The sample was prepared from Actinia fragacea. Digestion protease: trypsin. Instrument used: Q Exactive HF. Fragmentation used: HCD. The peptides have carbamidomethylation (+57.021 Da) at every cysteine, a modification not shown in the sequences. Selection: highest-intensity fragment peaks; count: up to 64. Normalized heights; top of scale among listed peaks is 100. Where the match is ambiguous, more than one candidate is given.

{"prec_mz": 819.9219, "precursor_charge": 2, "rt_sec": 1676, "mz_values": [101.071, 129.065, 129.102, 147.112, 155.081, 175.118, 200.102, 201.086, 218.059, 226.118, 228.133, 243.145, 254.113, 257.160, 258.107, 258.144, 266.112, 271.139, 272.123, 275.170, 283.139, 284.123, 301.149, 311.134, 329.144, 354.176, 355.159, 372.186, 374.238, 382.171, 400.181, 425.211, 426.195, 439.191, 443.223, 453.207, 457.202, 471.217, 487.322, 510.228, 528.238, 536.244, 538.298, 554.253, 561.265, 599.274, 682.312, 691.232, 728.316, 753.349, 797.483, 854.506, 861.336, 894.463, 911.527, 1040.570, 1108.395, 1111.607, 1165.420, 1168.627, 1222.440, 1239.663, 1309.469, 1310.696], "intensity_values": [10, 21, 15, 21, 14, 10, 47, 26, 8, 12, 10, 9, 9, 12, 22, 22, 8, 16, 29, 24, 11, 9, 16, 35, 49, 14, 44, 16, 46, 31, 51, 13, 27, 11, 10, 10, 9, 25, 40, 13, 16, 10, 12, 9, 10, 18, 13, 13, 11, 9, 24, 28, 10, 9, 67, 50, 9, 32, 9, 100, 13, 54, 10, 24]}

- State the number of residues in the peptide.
  Residues: 18.

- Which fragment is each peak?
  a2: 101.071
b2: 129.065
y1-H2O: 129.102
y1: 147.112
internal GP: 155.081
b3: 200.102
internal AE: 201.086
internal VQ: 228.133
internal AEA-H2O: 254.113
y2-H2O: 257.160
internal GAE: 258.107
y2-NH3: 258.144
internal AAGA: 271.139
internal AEA: 272.123
y2: 275.170
a4: 301.149
b4-H2O: 311.134
b4: 329.144
a5: 372.186
y3: 374.238
b5-H2O: 382.171
b5: 400.181
a6: 443.223
b6-H2O: 453.207
b6: 471.217
y4: 487.322
b7-H2O: 510.228
b7: 528.238
b8: 599.274
b9: 728.316
y7: 797.483
y8: 854.506
y9: 911.527
y10: 1040.570
y11: 1111.607
y12: 1168.627
y13: 1239.663
y14: 1310.696

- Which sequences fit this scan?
  AGAEAAGAEGGPNVIVQK
Probability: 0.99

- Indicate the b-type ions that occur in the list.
  b2, b3, b4, b5, b6, b7, b8 and b9.

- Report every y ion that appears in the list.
  y1, y2, y3, y4, y7, y8, y9, y10, y11, y12, y13 and y14.

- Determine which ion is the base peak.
  m/z 1168.627 corresponds to y12, i.e. the last 12 residues (GAEGGPNVIVQK), charge 1+.

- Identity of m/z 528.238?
  What appears at m/z 528.238 is b7, namely the first 7 residues (AGAEAAG), charge 1+.